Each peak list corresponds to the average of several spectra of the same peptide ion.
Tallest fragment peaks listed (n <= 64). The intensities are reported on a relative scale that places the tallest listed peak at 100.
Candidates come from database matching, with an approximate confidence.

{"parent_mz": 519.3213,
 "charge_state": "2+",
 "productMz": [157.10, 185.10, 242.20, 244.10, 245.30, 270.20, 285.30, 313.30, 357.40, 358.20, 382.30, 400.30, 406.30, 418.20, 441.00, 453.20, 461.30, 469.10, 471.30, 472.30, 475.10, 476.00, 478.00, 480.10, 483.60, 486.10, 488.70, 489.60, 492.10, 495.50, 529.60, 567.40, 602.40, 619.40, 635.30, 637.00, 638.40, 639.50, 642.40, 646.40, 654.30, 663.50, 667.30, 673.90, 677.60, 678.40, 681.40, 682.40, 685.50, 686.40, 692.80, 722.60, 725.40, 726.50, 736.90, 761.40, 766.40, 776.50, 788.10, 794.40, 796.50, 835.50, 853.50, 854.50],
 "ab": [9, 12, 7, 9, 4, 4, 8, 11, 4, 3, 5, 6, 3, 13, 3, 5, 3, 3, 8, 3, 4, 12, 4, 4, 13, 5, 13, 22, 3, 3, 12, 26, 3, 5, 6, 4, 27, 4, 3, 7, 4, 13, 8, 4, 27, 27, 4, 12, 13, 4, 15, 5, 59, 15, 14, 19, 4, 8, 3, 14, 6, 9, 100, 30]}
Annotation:
244.10: y2
567.40: y5
638.40: y6
725.40: y7
796.50: y8
853.50: y9
185.10: b2
242.20: b3
313.30: b4
400.30: b5
471.30: b6
681.40: b8
794.40: b9
835.50: y9-H2O
776.50: b9-H2O
157.10: a2
472.30: b6 M+1
639.50: y6 M+1
726.50: y7 M+1
854.50: y9 M+1
Proposed peptides:
1) AIGASAPILPK 0.99
Modifications: none
Theoretical neutral mass: 1036.6281 Da
Matched intensity: 51%
Bonds covered: 7 of 10
Species: Escherichia coli
Residues the ladder does not order: A1-I2, P7-I8, P10-K11

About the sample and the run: The analysed material came from Escherichia coli. Fragmentation technique: CID. Fragment tolerance: 0.5 m/z.